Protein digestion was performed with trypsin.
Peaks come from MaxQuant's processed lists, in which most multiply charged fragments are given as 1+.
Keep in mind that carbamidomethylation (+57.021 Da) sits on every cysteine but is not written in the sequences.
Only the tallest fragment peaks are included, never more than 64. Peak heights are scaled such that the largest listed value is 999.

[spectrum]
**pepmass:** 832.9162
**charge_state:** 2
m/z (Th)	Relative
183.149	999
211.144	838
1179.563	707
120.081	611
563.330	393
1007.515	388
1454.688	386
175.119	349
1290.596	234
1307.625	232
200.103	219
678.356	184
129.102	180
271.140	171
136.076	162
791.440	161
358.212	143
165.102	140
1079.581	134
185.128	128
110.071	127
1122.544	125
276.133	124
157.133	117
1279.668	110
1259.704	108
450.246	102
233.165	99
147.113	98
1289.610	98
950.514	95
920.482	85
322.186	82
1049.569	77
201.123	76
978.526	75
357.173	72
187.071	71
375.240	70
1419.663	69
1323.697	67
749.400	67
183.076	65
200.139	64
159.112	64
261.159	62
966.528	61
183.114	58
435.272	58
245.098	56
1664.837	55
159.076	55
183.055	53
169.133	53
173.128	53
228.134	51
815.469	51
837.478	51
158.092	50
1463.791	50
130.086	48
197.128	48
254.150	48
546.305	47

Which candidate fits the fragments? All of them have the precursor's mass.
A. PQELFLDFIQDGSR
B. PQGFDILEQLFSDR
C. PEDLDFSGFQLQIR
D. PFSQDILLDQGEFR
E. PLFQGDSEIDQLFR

(E)

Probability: 99%
Fragment matches: 120.081 (immonium F); 158.092 (y1-NH3); 175.119 (y1); 183.149 (a2); 211.144 (b2); 233.165 (internal-LF-CO); 261.159 (internal-LF); 276.133 (internal-FQ); 322.186 (y2); 358.212 (b3); 435.272 (y3); 546.305 (y4-NH3); 563.330 (y4); 678.356 (y5); 791.440 (y6); 920.482 (y7); 1007.515 (y8); 1122.544 (y9); 1179.563 (y10); 1289.610 (y11-H2O); 1290.596 (y11-NH3); 1307.625 (y11); 1454.688 (y12); 1664.837 (parent)